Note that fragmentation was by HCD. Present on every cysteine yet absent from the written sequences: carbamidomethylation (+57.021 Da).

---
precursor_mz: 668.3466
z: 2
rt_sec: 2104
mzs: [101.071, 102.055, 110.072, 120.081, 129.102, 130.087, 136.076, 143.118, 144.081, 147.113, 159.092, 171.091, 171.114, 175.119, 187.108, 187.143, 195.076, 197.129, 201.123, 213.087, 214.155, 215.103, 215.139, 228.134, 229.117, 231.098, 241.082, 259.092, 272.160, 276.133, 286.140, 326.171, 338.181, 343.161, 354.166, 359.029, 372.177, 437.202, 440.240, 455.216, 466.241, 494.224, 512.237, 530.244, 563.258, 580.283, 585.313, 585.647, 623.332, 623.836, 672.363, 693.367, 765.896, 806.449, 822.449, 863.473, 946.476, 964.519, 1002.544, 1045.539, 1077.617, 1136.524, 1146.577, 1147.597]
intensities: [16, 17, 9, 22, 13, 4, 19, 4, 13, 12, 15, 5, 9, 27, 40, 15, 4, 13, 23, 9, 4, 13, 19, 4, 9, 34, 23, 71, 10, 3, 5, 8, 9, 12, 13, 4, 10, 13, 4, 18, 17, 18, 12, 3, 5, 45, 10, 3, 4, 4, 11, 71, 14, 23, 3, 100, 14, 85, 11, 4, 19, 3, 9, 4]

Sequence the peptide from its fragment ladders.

The precursor at m/z 668.3466, charge 2+, has a neutral mass of 1334.679 Da.

y ions: C-terminus first, starting mass water plus a proton (19.018):
y1 175.119: +156.101 = R
y2 338.181: +163.062 = Y
y3 466.241: +128.060 = Q
y4 580.283: +114.042 = N
y5 693.367: +113.084 = L/I
y6 806.449: +113.082 = L/I
y7 863.473: +57.024 = G
y8 964.519: +101.046 = T
From the last y ion to the whole peptide (MH+): 371.17 = a gap, left open

Starting from a proton (1.007), the b series reads from the N-terminus:
b2 259.092: +258.085 = a gap consistent with E + E
b3 372.177: +113.085 = L/I
b5 530.244: +158.067 = a gap (could be A + S, or G + T, in either order)

So far the sequence reads <gap 258.085>LTGLLNQYR, with masses in place of the unread parts. L = Leu or Ile.

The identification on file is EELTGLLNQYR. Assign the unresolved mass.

EE weighs 258.085, for the gap of 258.085.
The peptide's calculated mass is 1334.683 Da.

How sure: 99%
Assigned peaks:
* 101.071 = Imm-Q
* 102.055 = a1+
* 136.076 = Imm-Y
* 143.118 = int. GL-CO
* 171.114 = int. GL
* 175.119 = y1+
* 187.143 = int. LT-CO
* 197.129 = int. LT-H2O
* 215.139 = int. LT
* 228.134 = int. LN
* 231.098 = a2+
* 241.082 = b2-H2O+
* 259.092 = b2+
* 272.160 = int. LTG
* 338.181 = y2+
* 354.166 = b3-H2O+
* 372.177 = b3+
* 455.216 = b4-H2O+
* 466.241 = y3+
* 512.237 = b5-H2O+
* 530.244 = b5+
* 563.258 = y4-NH3+
* 580.283 = y4+
* 693.367 = y5+
* 806.449 = y6+
* 863.473 = y7+
* 964.519 = y8+